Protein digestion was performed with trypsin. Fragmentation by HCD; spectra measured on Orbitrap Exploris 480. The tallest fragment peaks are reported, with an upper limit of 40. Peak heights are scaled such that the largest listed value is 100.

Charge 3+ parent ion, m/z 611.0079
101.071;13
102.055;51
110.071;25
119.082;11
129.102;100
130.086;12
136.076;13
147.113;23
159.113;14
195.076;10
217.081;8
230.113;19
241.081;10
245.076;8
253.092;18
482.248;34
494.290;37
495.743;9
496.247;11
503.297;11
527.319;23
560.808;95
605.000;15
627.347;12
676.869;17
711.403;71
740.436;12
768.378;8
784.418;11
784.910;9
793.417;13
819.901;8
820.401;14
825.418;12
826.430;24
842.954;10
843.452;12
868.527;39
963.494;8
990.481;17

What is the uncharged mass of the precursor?
It comes to 1830.002 Da, via (m/z − 1.00728) × 3.

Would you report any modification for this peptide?
No, none.

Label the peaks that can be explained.
ion	m/z
y1	147.113
y5	527.319
y7	711.403
y8	826.430
y9	963.494
y9 2+	482.248
b5	627.347
b6	740.436
b7	868.527
b8 2+	503.297
b9 2+	560.808
b14 2+	793.417
b15 2+	842.954
y1-H2O	129.102
y1-NH3	130.086
b8-H2O 2+	494.290
b14-H2O 2+	784.418
b14-NH3 2+	784.910
p-H2O 3+	605.000
HD internal	253.092
imm(E)	102.055
imm(H)	110.071
b15 2+ M+1	843.452

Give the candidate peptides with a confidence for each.
LREVELKHDPSPPSVK - secure, 99%